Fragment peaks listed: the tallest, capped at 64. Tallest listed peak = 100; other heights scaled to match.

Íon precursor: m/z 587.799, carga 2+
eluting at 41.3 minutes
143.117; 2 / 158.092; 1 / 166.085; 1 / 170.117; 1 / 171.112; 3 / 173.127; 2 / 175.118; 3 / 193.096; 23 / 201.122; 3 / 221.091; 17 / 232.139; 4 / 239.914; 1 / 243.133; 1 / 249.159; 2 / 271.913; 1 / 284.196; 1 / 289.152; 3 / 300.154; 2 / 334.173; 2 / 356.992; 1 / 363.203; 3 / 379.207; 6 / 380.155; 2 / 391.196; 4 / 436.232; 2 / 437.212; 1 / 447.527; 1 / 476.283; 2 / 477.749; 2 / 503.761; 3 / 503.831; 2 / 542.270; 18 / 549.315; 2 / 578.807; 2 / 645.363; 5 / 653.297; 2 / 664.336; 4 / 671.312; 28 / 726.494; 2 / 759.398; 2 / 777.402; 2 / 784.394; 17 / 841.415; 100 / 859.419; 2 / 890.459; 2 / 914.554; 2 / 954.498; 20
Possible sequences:
1. GYIGLEYFGR, 99%
Mods: none
Calculated mass: 1173.5819 Da
Bonds covered: 8 of 9
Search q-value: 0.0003
Fragment annotation:
y1	175.118
y2	232.139
y3	379.207
y4	542.270
y5	671.312
y6	784.394
y7	841.415
y8	954.498
y8++	477.749
b2	221.091
b3	334.173
b4	391.196
y1-NH3	158.092
y5-H2O	653.297
a2	193.096
a4	363.203
internal-IG-CO	143.117
internal-IG	171.112
internal-LE	243.133
internal-IGL	284.196
internal-GLE	300.154

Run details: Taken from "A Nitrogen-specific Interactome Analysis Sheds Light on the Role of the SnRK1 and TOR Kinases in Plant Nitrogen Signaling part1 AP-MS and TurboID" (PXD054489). Origin (species): Arabidopsis thaliana. Sample details: strain: PSB-D cell culture; material: cell suspension culture cells. Enzymatic digestion was performed using trypsin. Spectra were acquired on Q Exactive.